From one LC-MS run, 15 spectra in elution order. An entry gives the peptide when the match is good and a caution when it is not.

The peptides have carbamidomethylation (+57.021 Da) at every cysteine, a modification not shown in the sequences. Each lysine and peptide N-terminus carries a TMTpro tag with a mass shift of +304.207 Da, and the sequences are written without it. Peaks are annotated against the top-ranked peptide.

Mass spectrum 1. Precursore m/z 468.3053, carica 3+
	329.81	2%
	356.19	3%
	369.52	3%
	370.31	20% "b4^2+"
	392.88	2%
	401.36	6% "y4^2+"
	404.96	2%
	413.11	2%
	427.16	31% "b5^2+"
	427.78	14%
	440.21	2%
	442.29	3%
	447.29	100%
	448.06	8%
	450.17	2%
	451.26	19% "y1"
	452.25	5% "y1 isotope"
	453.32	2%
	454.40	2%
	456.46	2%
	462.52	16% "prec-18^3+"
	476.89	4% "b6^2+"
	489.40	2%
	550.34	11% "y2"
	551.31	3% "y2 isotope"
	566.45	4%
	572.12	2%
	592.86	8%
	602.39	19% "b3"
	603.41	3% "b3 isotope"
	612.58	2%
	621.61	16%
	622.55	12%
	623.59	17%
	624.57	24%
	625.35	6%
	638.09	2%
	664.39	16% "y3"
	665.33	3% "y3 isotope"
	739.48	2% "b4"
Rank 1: LALHNVK (confidence 0.98)
Molecular formula: C52[13C]14H113N13[15N]4O15; Mass error: -0.9 ppm; Bonds covered: 4 of 6; Protein: DmX-like protein 2 (DMXL2, Q8TDJ6); Organism: Homo sapiens

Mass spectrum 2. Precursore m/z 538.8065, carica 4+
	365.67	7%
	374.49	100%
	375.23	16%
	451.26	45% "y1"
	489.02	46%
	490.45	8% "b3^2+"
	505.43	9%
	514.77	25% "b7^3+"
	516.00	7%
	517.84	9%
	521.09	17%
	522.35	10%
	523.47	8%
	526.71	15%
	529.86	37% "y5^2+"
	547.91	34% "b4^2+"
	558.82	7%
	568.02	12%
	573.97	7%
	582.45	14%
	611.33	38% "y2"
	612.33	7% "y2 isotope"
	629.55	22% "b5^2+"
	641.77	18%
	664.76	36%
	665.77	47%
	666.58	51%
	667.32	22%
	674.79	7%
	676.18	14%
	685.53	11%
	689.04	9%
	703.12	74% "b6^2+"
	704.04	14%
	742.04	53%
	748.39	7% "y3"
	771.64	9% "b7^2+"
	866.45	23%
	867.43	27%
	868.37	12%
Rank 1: KIEDYFHCK (confidence 0.99)
Molecular formula: C80[13C]21H157N17[15N]6O25S; Mass error: +0.0 ppm; Bonds covered: 6 of 8; Protein: Tudor domain-containing protein 7 (TDRD7, Q8NHU6); Organism: Homo sapiens

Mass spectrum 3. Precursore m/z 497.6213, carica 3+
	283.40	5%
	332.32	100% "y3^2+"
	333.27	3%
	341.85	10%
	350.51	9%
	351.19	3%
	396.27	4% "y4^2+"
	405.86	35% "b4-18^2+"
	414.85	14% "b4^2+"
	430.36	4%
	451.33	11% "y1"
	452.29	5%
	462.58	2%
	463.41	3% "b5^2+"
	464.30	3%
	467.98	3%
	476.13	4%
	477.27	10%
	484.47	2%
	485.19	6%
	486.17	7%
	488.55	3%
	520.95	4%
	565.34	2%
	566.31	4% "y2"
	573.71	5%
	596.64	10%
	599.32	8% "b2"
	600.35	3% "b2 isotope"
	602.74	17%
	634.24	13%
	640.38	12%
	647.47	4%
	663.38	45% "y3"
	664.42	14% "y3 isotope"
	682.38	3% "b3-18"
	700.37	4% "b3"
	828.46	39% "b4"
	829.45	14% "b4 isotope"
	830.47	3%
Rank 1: FFTQPDK (confidence 0.99)
Molecular formula: C58[13C]14H109N11[15N]4O18; Mass error: -0.4 ppm; Bonds covered: 5 of 6; Protein: Sister chromatid cohesion protein PDS5 homolog B (PDS5B, Q9NTI5); Organism: Homo sapiens

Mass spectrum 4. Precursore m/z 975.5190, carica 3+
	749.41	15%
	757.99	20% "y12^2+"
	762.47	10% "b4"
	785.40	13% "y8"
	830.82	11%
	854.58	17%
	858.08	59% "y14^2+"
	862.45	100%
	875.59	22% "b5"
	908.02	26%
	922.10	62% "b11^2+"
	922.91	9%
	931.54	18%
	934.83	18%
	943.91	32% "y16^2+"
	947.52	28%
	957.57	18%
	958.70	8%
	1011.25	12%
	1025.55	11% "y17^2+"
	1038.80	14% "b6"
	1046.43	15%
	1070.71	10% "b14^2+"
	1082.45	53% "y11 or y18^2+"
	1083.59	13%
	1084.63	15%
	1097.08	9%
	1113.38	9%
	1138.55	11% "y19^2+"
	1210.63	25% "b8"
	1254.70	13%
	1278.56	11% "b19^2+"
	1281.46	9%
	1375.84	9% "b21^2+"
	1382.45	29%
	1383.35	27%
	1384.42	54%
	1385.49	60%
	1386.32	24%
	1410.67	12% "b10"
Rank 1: LCALLYGDAEKPAESGGSQPPR (confidence 0.99)
Molecular formula: C115[13C]14H208N30[15N]4O40S; Mass error: -0.2 ppm; Bonds covered: 10 of 21; Protein: Glutamate decarboxylase 2 (GAD2, Q05329); Organism: Homo sapiens

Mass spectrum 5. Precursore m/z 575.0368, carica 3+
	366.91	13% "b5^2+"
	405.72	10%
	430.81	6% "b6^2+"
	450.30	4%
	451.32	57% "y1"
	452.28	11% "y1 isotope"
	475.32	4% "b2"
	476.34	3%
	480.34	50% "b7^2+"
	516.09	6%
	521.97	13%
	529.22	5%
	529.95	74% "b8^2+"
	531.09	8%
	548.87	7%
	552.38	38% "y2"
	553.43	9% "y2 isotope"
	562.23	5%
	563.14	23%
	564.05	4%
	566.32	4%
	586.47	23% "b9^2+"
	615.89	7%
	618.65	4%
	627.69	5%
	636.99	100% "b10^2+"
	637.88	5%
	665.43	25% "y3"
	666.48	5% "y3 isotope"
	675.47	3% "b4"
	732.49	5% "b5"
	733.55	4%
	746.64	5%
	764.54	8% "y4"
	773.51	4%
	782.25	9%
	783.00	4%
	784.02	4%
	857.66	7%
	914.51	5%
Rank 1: AVSLGQVVITK (confidence 0.99)
Molecular formula: C66[13C]14H141N15[15N]4O21; Mass error: -0.9 ppm; Bonds covered: 8 of 10; Protein: Lysine-specific demethylase 4B (KDM4B, O94953); Organism: Homo sapiens

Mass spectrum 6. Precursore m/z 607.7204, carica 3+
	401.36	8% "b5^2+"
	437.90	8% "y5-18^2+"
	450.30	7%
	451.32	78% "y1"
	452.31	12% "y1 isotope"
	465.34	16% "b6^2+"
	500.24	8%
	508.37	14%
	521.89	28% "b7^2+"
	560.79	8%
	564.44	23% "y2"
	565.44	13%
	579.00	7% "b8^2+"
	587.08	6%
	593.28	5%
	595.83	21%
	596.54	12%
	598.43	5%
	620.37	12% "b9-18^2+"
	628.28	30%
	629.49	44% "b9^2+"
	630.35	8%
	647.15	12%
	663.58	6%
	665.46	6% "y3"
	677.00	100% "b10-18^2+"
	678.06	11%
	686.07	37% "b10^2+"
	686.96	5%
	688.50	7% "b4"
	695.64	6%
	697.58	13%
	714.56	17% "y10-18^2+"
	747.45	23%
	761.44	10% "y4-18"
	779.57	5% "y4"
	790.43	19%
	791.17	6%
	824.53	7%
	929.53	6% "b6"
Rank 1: AALQLQLNTIK (confidence 0.99)
Molecular formula: C70[13C]14H147N17[15N]4O22; Mass error: +0.7 ppm; Bonds covered: 7 of 10; Protein: Dystonin (DST, Q03001); Organism: Homo sapiens

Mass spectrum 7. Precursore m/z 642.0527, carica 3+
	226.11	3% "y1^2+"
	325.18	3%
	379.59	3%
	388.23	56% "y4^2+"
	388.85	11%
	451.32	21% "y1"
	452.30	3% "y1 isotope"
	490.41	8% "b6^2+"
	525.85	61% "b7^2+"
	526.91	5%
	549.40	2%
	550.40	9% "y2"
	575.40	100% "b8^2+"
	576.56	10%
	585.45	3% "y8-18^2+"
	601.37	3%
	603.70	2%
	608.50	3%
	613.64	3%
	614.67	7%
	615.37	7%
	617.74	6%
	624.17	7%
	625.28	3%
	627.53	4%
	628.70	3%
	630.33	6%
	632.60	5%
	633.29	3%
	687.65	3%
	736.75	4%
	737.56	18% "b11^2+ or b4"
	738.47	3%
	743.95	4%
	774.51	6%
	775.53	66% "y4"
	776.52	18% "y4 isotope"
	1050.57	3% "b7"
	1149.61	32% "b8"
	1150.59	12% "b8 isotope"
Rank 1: MTSILEAVPQVK (confidence 0.99)
Molecular formula: C74[13C]14H152N16[15N]4O24S; Mass error: +0.1 ppm; Bonds covered: 5 of 11; Protein: GMP reductase 1 (GMPR, P36959); Organism: Homo sapiens

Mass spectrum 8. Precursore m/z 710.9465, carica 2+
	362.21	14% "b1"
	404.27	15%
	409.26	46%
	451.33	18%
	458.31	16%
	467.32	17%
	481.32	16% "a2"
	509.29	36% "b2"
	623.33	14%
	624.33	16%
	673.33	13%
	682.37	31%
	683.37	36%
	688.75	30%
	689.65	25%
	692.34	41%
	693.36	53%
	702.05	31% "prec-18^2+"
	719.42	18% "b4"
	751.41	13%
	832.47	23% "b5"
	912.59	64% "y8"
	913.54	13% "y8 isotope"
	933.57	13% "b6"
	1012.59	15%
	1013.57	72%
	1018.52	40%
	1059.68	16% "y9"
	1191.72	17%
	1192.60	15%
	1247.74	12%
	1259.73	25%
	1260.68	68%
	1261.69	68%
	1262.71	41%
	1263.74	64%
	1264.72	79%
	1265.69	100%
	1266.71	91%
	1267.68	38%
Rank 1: GFPLITITVR (confidence 0.90)
Molecular formula: C61[13C]7H114N14[15N]2O16; Mass error: +0.7 ppm; Bonds covered: 5 of 9; Protein: Endoplasmic reticulum aminopeptidase 1 (ERAP1, Q9NZ08); Organism: Homo sapiens

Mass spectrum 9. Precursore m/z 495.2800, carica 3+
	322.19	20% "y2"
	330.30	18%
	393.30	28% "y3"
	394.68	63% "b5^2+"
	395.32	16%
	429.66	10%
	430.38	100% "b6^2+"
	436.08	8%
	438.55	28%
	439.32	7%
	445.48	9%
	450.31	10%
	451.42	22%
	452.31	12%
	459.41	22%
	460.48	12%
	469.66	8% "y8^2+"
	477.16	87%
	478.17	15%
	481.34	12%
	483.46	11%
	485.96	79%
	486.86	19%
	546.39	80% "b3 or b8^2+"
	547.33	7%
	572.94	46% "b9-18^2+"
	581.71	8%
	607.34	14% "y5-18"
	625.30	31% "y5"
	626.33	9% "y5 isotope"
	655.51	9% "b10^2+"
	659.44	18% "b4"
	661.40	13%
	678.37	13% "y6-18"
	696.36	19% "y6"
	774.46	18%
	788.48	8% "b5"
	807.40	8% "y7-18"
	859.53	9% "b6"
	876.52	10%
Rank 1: AAVLEAMTAFR (confidence 0.99)
Molecular formula: C60[13C]7H111N15[15N]2O18S; Mass error: -0.5 ppm; Bonds covered: 7 of 10; Protein: Delta-aminolevulinic acid dehydratase (ALAD, P13716); Organism: Homo sapiens

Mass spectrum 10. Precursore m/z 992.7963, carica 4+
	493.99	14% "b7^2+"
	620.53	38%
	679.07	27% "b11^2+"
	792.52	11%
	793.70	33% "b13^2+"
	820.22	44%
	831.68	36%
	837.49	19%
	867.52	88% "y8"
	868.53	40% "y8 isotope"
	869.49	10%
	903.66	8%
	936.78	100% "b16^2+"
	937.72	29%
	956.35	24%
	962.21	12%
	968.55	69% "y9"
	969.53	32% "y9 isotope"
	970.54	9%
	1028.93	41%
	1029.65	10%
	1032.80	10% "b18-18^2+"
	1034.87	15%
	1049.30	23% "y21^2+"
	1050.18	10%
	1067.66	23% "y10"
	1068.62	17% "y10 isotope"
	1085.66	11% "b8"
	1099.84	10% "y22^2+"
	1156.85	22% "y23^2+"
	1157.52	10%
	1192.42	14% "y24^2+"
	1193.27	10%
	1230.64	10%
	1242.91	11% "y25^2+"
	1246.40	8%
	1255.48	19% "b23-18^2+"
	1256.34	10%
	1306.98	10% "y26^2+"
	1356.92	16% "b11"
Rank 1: AQAVLQAVTAVQTANTPLSGTTVSESAVTPAQSPVLR (confidence 0.90)
Molecular formula: C165[13C]7H292N46[15N]2O58; Mass error: +0.3 ppm; Bonds covered: 11 of 36; Protein: Polypyrimidine tract-binding protein 2 (PTBP2, Q9UKA9); Organism: Homo sapiens

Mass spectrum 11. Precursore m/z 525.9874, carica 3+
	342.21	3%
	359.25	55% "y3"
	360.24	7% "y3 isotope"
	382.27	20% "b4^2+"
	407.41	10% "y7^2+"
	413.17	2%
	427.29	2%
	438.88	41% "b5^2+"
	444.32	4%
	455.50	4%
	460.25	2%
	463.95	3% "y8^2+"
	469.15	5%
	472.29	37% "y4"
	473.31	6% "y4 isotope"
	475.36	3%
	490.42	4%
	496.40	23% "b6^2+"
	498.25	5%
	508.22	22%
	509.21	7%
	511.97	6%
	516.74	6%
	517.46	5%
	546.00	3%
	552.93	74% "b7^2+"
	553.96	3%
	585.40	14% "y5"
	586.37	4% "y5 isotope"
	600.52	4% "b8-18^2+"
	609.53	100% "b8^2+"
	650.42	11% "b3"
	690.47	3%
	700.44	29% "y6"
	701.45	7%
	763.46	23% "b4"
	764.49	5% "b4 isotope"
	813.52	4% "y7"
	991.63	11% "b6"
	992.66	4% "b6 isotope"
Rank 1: TMLLLDILPSR (confidence 0.99)
Molecular formula: C65[13C]7H127N15[15N]2O19S; Mass error: +0.8 ppm; Bonds covered: 6 of 10; Protein: Death domain-containing protein CRADD (CRADD, P78560); Organism: Homo sapiens

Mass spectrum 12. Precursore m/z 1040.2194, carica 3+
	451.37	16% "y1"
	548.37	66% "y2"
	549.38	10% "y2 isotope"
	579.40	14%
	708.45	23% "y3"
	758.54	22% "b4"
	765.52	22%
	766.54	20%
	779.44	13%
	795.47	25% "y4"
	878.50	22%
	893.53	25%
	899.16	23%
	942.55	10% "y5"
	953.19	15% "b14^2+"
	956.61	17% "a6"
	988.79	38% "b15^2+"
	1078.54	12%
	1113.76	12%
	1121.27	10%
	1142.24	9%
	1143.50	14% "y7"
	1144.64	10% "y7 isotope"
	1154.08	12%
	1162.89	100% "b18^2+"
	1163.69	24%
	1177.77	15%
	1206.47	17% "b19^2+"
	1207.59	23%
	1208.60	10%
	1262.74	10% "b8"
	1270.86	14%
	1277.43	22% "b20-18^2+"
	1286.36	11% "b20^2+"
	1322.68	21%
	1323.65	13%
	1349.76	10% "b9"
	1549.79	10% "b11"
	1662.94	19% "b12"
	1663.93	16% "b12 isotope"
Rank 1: LINLPEDYSSLINQASNFSCPK (confidence 0.99)
Molecular formula: C126[13C]14H222N30[15N]4O43S; Mass error: +2.0 ppm; Bonds covered: 12 of 21; Protein: E3 ubiquitin-protein ligase UBR2 (UBR2, Q8IWV8); Organism: Homo sapiens

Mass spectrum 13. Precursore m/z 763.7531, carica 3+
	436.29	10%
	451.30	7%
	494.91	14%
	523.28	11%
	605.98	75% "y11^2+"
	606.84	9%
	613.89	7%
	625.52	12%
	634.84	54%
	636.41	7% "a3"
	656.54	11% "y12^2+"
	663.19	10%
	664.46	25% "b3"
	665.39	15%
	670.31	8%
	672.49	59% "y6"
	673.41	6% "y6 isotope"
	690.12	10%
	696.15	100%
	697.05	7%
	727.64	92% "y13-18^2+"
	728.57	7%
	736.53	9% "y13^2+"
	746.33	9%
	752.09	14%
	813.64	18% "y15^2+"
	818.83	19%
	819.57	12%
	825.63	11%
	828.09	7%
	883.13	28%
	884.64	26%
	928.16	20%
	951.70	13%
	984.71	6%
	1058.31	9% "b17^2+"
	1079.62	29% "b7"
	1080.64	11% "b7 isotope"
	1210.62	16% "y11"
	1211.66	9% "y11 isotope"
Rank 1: VLFPGCTPPACLLDGLVR (confidence 0.90)
Molecular formula: C97[13C]7H170N24[15N]2O27S2; Mass error: +1.3 ppm; Bonds covered: 6 of 17; Protein: Microtubule-associated protein 1S (MAP1S, Q66K74); Organism: Homo sapiens

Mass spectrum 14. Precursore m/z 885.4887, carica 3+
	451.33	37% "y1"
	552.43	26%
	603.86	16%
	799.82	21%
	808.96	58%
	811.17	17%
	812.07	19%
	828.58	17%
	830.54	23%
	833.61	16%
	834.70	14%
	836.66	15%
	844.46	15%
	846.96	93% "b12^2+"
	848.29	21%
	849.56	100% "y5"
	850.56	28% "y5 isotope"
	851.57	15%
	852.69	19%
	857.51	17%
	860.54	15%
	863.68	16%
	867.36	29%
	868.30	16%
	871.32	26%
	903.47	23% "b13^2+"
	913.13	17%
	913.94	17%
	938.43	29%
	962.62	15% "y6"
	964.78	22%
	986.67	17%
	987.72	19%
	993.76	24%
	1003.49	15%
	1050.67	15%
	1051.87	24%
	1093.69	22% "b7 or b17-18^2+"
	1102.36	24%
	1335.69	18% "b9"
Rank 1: LMEGMQVLEWNGIPLTSK (confidence 0.90)
Molecular formula: C107[13C]14H198N24[15N]4O33S2; Mass error: -1.0 ppm; Bonds covered: 4 of 17; Protein: Protein piccolo (PCLO, Q9Y6V0); Organism: Homo sapiens

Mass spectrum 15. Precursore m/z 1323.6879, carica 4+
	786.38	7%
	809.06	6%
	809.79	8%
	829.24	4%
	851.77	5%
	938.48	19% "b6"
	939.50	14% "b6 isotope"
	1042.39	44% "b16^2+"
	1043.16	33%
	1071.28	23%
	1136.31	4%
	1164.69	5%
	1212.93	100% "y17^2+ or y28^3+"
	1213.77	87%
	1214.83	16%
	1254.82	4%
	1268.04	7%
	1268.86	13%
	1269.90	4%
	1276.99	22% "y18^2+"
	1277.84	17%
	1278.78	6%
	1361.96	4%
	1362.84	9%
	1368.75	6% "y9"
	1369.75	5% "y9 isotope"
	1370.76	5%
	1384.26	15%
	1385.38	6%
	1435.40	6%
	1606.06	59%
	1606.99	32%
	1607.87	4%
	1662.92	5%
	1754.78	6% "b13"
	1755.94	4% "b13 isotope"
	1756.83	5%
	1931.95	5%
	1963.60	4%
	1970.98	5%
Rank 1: LGDNAYPFTLQMVTNLPCSVTLQPGPEDAGKPCGIDFEVK (confidence 0.60)

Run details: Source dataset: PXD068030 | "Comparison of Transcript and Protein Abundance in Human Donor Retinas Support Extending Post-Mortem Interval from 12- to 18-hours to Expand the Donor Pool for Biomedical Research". Source organism: Homo sapiens. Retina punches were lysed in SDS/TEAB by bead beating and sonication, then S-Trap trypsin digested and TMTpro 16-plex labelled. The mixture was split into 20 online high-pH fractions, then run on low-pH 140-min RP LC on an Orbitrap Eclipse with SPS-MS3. Sample details: material: retina (macular punch inferior to fovea); mixed in multiplex: post-mortem interval 12 h and 18 h, 7 donors; fraction: high pH fraction 33% acetonitrile. For digestion, trypsin was used. Spectra from Orbitrap Eclipse, fragmentation method CID. Expect fragment mass errors of up to 0.5 m/z.